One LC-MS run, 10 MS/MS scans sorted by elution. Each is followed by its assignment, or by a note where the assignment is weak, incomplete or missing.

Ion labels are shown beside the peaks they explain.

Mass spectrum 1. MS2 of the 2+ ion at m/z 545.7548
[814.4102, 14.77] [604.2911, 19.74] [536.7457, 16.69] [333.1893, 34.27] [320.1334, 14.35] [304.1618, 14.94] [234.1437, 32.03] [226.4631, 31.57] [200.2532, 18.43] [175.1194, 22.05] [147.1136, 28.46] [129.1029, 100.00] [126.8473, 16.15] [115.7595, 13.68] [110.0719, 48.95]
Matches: no peptide assigned

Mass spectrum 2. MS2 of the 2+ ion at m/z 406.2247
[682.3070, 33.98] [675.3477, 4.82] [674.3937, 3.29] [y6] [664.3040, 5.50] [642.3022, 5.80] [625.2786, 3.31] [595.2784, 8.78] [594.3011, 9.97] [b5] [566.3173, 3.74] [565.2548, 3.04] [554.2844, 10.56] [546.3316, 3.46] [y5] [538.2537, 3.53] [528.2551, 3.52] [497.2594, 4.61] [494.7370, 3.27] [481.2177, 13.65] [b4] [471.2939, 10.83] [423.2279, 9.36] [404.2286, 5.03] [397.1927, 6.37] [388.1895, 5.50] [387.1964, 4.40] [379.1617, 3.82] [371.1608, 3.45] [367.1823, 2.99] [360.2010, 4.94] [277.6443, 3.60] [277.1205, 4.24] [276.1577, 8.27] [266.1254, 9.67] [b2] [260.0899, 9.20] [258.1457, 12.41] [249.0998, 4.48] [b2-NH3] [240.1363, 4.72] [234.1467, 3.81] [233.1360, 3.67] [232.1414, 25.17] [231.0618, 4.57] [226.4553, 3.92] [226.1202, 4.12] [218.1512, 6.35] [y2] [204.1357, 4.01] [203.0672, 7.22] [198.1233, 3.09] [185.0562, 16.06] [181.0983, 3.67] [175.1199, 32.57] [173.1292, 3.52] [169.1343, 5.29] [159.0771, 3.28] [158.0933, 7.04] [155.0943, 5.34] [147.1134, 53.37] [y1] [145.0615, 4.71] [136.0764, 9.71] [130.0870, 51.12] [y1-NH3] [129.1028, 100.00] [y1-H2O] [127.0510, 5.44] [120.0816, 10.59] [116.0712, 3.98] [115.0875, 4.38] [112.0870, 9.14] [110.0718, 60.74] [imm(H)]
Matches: {"HQTNLAK": "low, 45%"}

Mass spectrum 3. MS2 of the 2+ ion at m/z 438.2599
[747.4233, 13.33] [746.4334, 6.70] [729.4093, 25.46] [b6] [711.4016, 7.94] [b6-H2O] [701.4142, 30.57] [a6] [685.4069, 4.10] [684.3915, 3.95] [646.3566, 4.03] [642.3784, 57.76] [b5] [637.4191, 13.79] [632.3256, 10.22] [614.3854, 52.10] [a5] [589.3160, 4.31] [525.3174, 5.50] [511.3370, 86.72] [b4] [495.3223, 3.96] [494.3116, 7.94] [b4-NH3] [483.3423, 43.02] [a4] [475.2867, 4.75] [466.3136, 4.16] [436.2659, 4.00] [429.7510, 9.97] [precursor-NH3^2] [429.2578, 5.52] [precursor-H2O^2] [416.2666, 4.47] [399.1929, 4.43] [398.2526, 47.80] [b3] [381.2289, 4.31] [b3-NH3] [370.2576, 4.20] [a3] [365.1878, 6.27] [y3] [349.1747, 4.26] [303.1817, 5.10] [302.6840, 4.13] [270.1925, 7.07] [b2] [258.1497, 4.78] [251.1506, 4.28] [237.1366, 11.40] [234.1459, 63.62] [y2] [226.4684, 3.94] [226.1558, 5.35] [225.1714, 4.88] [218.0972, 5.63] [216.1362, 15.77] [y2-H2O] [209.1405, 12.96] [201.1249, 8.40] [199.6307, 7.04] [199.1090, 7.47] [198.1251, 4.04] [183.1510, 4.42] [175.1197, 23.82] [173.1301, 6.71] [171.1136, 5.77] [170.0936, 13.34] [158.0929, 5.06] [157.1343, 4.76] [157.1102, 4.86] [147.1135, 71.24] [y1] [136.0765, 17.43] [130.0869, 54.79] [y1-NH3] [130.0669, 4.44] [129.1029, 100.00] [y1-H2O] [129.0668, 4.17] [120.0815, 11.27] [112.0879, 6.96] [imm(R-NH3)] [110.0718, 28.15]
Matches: {"RIQLMSK": "moderate, 80%"}

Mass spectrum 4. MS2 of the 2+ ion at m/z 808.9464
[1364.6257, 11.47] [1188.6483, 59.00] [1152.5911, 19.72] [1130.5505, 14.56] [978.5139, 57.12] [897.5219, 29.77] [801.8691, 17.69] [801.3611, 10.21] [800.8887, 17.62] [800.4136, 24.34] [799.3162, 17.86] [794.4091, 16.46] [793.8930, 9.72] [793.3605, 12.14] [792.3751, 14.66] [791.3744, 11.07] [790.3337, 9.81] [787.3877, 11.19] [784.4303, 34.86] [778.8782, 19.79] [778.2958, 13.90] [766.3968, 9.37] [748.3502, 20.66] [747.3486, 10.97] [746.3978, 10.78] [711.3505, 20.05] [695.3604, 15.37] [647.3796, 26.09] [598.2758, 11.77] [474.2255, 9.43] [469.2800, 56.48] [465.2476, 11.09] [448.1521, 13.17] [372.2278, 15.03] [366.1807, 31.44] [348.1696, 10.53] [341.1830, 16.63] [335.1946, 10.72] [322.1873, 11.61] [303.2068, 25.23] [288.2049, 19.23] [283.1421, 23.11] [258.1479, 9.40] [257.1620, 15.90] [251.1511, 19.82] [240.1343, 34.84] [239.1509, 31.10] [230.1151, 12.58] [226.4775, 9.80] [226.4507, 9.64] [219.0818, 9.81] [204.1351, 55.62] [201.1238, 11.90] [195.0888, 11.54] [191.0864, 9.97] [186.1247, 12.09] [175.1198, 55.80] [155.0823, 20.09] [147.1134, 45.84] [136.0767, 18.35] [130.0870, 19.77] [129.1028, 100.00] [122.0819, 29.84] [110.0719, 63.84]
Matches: unknown

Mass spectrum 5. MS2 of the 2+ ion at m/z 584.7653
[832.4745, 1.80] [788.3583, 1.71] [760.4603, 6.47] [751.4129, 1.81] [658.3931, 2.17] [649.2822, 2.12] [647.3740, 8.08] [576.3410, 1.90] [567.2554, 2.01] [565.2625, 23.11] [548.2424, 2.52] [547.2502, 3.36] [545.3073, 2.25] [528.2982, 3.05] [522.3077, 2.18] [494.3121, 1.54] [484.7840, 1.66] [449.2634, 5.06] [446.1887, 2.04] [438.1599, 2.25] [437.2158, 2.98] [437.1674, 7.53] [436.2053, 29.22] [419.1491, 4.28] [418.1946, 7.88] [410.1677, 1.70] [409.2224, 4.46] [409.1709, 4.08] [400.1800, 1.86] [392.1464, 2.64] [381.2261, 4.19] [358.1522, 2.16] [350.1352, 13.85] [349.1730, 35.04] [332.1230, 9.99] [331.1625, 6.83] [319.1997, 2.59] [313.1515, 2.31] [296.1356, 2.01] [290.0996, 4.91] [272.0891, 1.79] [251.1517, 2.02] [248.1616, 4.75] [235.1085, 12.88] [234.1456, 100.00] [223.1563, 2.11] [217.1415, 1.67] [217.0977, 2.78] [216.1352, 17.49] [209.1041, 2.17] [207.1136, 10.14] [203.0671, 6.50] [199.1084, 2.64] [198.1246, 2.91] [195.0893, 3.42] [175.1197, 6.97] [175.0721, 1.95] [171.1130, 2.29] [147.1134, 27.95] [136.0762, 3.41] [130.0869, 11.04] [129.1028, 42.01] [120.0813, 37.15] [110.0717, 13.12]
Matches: unassigned
A peptide near this m/z would explain some peaks: ISAHIAASVATK (2+, m/z 584.84): y1 147.1134, y2 248.1616, y3 319.1997, b4 409.2224, y7 647.3740, b8 751.4129, y8 760.4603

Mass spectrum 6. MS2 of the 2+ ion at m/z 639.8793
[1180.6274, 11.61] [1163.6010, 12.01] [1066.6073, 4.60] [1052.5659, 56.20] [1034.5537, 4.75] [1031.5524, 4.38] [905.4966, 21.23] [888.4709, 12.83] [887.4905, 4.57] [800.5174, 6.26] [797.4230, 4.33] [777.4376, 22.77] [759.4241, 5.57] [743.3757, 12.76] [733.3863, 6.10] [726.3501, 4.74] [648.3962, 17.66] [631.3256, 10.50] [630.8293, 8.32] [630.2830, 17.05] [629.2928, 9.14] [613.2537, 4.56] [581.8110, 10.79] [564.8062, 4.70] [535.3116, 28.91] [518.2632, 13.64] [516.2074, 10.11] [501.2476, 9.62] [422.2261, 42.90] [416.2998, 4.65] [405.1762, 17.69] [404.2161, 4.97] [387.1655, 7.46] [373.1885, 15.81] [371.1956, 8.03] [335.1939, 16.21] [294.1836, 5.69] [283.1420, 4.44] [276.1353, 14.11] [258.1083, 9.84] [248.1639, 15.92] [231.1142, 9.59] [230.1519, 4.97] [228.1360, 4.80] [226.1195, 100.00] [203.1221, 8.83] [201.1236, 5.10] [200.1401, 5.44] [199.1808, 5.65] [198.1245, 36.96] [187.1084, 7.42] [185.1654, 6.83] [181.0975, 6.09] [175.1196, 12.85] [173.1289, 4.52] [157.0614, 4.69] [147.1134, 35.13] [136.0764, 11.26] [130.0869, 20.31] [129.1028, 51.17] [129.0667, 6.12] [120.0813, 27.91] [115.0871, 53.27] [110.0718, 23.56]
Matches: unassigned

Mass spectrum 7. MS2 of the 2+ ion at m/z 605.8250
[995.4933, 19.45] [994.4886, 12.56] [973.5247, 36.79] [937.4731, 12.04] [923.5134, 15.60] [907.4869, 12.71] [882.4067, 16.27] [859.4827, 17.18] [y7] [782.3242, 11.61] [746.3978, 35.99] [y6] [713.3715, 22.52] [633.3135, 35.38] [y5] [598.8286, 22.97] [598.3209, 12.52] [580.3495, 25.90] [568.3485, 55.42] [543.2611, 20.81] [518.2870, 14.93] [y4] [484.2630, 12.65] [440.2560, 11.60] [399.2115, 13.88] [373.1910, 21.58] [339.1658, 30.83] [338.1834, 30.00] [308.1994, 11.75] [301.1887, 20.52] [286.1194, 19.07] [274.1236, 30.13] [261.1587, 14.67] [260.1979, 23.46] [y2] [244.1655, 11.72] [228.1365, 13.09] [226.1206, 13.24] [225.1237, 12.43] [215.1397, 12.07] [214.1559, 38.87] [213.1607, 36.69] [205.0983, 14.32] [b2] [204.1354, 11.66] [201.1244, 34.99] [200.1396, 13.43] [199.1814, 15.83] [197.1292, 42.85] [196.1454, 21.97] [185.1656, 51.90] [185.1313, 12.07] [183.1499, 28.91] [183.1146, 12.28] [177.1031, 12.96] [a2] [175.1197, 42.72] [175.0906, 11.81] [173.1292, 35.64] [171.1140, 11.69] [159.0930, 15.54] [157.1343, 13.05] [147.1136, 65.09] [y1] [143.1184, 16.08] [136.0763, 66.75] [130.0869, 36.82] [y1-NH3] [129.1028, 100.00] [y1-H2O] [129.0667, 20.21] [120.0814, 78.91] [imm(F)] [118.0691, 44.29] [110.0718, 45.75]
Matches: {"FGFILDEELK": "high, 90%"}
Modified residues: none
Molecular formula: C58H87N11O17
Calculated monoisotopic mass: 1209.6281 Da
Bonds covered: 7 of 9
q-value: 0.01

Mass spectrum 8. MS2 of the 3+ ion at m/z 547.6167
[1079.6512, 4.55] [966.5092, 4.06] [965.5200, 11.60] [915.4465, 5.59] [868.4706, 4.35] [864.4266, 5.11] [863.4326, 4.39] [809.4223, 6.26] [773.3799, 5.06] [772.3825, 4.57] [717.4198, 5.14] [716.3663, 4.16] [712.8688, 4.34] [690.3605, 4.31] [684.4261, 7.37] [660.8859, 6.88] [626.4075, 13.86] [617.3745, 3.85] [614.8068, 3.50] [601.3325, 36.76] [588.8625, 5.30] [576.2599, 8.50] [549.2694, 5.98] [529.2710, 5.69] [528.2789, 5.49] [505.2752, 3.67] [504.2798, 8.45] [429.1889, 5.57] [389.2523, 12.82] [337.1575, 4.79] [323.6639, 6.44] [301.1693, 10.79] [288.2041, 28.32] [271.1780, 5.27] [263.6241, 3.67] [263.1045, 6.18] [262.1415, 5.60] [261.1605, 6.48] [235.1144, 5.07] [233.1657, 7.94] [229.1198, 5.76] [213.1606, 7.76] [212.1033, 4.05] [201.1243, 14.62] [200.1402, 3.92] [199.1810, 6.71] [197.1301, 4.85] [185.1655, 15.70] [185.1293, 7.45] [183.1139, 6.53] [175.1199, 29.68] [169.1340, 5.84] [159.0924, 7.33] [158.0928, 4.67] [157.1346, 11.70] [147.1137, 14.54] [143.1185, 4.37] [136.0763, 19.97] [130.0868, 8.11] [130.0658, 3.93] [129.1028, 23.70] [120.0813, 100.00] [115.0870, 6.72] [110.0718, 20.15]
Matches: unidentified

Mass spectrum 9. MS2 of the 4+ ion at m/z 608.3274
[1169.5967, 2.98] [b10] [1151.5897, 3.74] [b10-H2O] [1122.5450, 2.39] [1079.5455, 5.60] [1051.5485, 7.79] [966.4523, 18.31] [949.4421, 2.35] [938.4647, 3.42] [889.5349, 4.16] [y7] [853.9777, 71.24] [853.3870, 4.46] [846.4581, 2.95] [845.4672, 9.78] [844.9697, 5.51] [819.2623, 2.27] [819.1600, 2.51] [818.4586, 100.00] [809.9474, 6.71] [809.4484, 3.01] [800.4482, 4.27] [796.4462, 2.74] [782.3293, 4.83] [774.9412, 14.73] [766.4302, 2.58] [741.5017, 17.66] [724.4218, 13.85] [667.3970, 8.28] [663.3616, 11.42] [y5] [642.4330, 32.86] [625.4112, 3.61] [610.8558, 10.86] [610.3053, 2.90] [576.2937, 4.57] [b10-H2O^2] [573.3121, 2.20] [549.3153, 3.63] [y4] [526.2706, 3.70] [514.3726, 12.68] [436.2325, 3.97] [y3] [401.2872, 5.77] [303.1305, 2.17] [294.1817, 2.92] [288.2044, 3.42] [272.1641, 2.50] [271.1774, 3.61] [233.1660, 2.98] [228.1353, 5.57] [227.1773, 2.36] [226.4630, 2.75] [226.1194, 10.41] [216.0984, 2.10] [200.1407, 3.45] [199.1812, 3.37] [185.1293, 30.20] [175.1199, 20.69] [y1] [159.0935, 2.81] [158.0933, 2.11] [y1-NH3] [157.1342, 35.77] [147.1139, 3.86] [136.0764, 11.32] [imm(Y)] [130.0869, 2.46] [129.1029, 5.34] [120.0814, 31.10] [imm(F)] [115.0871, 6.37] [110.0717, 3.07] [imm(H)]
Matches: {"TPVYHIVEETFPQLLNIFNR": "moderate, 75%"}

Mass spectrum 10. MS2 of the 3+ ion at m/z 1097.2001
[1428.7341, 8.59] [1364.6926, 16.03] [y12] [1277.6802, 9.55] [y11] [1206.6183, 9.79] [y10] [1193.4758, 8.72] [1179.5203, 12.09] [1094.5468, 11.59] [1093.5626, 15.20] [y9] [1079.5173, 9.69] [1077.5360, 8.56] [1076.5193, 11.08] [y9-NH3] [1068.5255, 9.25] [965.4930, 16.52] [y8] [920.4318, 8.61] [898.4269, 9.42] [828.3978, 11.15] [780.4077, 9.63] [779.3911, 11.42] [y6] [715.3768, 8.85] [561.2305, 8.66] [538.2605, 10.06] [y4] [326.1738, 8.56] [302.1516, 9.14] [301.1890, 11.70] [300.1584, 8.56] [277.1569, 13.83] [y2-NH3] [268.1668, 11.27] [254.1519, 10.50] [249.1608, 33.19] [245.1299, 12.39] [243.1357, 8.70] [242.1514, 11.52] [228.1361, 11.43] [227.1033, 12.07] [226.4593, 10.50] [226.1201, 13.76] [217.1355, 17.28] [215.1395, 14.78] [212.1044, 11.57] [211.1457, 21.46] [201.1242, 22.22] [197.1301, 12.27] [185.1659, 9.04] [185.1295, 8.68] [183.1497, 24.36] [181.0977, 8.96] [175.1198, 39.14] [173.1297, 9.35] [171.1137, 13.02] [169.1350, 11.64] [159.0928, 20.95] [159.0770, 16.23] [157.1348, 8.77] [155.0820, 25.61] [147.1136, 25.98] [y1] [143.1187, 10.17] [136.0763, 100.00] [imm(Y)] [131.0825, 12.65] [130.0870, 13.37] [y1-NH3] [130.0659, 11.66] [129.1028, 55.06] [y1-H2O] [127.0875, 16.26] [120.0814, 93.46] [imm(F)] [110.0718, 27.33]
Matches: {"MKNDPAFSYEETVQTAISALQSVLQEDFK": "high, 90%"}
Modified residues: none
Molecular formula: C145H225N35O50S
Calculated monoisotopic mass: 3288.5860 Da
Bonds covered: 8 of 28
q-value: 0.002

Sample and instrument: Digestion: trypsin. Ion dissociation was performed by HCD.